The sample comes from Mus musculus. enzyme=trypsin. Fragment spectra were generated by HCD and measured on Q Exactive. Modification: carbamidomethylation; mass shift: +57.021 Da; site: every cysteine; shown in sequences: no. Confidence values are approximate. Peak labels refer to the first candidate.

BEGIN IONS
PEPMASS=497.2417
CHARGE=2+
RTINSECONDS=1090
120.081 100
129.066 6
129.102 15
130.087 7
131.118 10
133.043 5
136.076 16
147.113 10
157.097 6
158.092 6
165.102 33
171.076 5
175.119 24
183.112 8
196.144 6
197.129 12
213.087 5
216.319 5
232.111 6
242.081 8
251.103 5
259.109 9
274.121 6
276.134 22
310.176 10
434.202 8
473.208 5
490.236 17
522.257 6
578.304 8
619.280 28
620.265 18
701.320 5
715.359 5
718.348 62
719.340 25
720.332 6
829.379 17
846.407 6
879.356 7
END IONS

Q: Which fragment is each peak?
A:
120.081,imm. F
158.092,y(1)-NH3
175.119,y(1)
259.109,b(2)-NH3
276.134,b(2)
473.208,y(4)-NH3
490.236,y(4)
619.280,y(5)
701.320,y(6)-NH3
718.348,y(6)
829.379,y(7)-NH3
846.407,y(7)

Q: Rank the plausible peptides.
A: FQVENSNR
Confidence: 99%
Also possible: none